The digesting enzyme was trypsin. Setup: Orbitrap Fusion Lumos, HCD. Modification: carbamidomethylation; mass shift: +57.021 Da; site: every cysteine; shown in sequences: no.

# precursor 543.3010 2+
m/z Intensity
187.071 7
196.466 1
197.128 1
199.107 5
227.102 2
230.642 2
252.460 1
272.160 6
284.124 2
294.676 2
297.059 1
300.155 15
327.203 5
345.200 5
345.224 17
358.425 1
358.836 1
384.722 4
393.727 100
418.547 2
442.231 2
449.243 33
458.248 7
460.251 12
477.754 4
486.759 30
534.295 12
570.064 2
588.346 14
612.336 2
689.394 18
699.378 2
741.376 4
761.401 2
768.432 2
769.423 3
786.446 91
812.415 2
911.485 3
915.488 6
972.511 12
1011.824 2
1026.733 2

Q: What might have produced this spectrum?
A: LGEPTKDAVR
Probability correct: 99%

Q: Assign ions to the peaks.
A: 187.07 = int(GE) | 199.11 = int(PT) | 227.10 = int(EP) | 272.16 = a3 | 284.12 = int(GEP) | 294.68 = y5^2 | 300.16 = b3 | 327.20 = int(PTK) | 345.20 = y6^2 | 345.22 = y3 | 384.72 = y7-18^2 | 393.73 = y7^2 | 442.23 = int(PTKD) | 449.24 = y8-18^2 | 458.25 = y8^2 | 460.25 = y4 | 477.75 = y9-18^2 | 486.76 = y9^2 | 534.30 = prec-18^2 | 588.35 = y5 | 612.34 = int(PTKDAV) | 689.39 = y6 | 741.38 = b7 | 768.43 = y7-18 | 769.42 = y7-17 | 786.45 = y7 | 812.42 = b8 | 911.49 = b9 | 915.49 = y8 | 972.51 = y9

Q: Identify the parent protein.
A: Vacuolar ATP synthase subunit e-like protein (CTHT_0012830, G0S198, Chaetomium thermophilum), residues 106 to 115.

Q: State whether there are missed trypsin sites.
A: Number missed: 1, directly after K6.